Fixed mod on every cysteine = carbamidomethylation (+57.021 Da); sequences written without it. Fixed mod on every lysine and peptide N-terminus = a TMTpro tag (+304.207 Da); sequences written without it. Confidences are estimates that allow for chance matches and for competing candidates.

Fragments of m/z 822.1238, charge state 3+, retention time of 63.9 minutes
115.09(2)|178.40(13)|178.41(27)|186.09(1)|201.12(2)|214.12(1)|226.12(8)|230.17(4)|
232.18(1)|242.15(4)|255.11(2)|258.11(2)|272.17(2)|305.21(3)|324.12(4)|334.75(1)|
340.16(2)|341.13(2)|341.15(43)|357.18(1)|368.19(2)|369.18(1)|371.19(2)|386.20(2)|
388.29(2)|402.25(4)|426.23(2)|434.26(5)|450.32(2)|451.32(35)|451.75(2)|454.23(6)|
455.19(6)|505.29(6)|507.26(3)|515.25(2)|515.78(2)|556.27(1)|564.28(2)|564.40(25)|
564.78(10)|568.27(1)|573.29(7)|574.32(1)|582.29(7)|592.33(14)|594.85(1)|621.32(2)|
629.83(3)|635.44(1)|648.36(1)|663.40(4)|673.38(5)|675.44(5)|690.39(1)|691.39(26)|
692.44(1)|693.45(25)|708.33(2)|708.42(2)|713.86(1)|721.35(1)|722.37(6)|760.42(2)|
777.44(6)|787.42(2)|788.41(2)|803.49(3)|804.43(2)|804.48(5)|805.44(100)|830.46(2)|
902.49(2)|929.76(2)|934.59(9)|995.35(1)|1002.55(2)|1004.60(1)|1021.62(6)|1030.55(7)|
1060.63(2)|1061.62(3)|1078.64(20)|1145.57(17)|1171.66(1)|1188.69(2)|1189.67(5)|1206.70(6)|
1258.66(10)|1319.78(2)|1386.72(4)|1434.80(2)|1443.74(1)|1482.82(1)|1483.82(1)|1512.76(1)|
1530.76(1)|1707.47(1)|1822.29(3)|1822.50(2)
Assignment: EASVNPQDLQGSLQELK - almost certain
Modifications: only the fixed ones
Molecular formula: C94[13C]14H180N24[15N]4O36
Error: +1.2 ppm
Cleavages seen: 15 of 16
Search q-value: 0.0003
Precursor neutral mass: 2463.350 Da
Peptide ends: one end was not made by the enzyme
Order taken from the database: L13-Q14
Marked peaks: 805.44 b5; 341.15 int(PQD); 451.32 y1; 691.39 b4; 693.45 y3; 564.40 y2; 1078.64 y7; 1145.57 b8; 592.33 b3; 1258.66 b9; 934.59 y5; 226.12 int(PQ); 582.29 int(PQDLQ); 1030.55 b7; 505.29 b2; 455.19 int(NPQD); 777.44 a5; 1206.70 y8; 1021.62 y6; 454.23 int(PQDL); 675.44 y3-H2O; 434.26 b1; 1189.67 y8-NH3; 673.38 b4-H2O; 804.48 y4-NH3; 1386.72 b10; 242.15 int(LQ); 402.25 y4-H2O 2+; 663.40 a4; 803.49 y4-H2O; 305.21 intact tag; 1061.62 y7-NH3; 830.46 y12 2+; 386.20 int(LQGS); 371.19 int(LQE); 1060.63 y7-H2O; 340.16 int(NPQ); 1002.55 a7; 1188.69 y8-H2O; 201.12 int(SL); 788.41 b5-NH3; 902.49 b6; 1319.78 y9; 1434.80 y10; 258.11 int(QE); 787.42 b5-H2O; 357.18 int(QDL); 186.09 int(QG); 1512.76 b12-H2O; 1530.76 b12; 574.32 b3-H2O; 594.85 y8-H2O 2+; 1004.60 y6-NH3; 1443.74 b11; 214.12 int(VN)

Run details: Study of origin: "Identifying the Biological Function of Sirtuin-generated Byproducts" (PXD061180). The sample is from Homo sapiens. Sample conditions: strain: HCT116; material: cell lysate; extract: soluble fraction after 48-58 °C heat gradient; multiplexed treatments: water control, O-acetyl-ADP-ribose, ADP-ribose, nicotinamide, NAD, AMP (1 mM each). The enzyme used for digestion was trypsin. MS instrument: Orbitrap Fusion Lumos | fragmentation: HCD.